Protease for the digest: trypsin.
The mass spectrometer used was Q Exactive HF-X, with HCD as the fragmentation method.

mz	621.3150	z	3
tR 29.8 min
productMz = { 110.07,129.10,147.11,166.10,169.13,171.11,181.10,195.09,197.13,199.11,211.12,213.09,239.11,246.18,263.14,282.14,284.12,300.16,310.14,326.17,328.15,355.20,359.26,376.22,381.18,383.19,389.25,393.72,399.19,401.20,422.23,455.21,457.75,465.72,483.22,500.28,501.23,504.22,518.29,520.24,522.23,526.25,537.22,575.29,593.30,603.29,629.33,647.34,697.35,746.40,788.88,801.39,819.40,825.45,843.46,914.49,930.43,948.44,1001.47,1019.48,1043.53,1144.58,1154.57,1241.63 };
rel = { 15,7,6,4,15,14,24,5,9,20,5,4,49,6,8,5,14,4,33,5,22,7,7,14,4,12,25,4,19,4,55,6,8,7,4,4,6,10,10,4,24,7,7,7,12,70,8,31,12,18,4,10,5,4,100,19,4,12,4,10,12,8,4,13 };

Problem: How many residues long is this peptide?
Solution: 16 residues long.

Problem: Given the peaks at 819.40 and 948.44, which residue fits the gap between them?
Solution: It works out to 129.04, which fits glutamate (E) (residue mass 129.04).

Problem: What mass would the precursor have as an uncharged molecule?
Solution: 1860.923 Da, i.e. (m/z − 1.00728) × 3.

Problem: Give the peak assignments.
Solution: imm(H) = 110.07 | y1-H2O = 129.10 | y1 = 147.11 | int. VP-CO = 169.13 | int. AV = 171.11 | int. TP-H2O = 181.10 | int. VP = 197.13 | int. TP = 199.11 | a2 = 211.12 | int. PD = 213.09 | b2 = 239.11 | int. PDA = 284.12 | int. PTE-H2O = 310.14 | int. PVE = 326.17 | int. PTE = 328.15 | int. PDAV = 383.19 | y2 = 389.25 | int. PTEA = 399.19 | b8-H2O^2 = 401.20 | y6^2 = 422.23 | int. PVEE = 455.21 | y7^2 = 457.75 | b9-H2O^2 = 465.72 | int. EEK[GG]-H2O = 483.22 | y3-H2O = 500.28 | int. EEK[GG] = 501.23 | b5-H2O = 504.22 | y3 = 518.29 | b5 = 522.23 | b6-H2O = 603.29 | y4-H2O = 629.33 | y4 = 647.34 | int. PVEEK[GG] = 697.35 | y5 = 746.40 | b8-H2O = 801.39 | b8 = 819.40 | y6-H2O = 825.45 | y6 = 843.46 | y7 = 914.49 | b9-H2O = 930.43 | b9 = 948.44 | b10-H2O = 1001.47 | b10 = 1019.48 | y8 = 1043.53 | y9 = 1144.58 | y10 = 1241.63

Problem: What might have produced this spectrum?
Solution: HTPDAVPTEAPVEEK[GG]K
Match probability: 99%

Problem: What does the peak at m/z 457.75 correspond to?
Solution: The peak at m/z 457.75 belongs to y7^2, i.e. the last 7 residues (APVEEKK), charge 2+.

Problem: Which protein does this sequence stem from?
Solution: Plasma membrane ATPase (A0A0F7SPR8), residues 6 to 21.

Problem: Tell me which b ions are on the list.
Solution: b2, b5, b8, b9 and b10.